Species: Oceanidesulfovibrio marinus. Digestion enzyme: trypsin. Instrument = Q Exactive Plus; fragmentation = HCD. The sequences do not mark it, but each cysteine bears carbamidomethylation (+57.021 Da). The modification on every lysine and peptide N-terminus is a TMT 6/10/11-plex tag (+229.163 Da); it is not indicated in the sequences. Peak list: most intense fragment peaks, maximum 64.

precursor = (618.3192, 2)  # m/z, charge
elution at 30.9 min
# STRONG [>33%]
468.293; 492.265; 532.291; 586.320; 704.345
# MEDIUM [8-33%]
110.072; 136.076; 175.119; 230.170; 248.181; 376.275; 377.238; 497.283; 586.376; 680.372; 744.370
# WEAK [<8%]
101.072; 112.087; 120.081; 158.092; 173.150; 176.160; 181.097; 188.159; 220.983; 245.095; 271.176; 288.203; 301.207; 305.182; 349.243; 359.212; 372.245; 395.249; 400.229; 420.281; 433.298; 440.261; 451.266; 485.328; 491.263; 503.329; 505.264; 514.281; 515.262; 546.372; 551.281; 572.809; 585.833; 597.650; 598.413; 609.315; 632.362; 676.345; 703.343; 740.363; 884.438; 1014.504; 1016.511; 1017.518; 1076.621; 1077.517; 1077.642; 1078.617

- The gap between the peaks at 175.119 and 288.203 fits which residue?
  Delta = 113.084; match: leucine or isoleucine (L/I) (residue mass 113.084).

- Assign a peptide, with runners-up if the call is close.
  {"FDPDPM(+15.99)LR": "99%"}

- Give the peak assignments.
  Imm-R-NH3	112.087
Imm-F	120.081
y1-NH3	158.092
y1	175.119
tag ion	230.170
int(PM(+15.99))	245.095
y2-NH3	271.176
y2	288.203
a1	349.243
b1	377.238
y4-CH4SO	468.293
b2	492.265
y4-H2O	514.281
y4-NH3	515.262
y4	532.291
prec-CH4SO^2+	586.320
prec-H2O^2+	609.315
y6-CH4SO	680.372
b4	704.345
y6	744.370
b6-CH4SO	884.438

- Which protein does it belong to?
  SpoIID/LytB domain-containing protein (E8L03_00835, A0ABX6NCS7), residues 37 to 44; it is shared, with other genes numbering 1.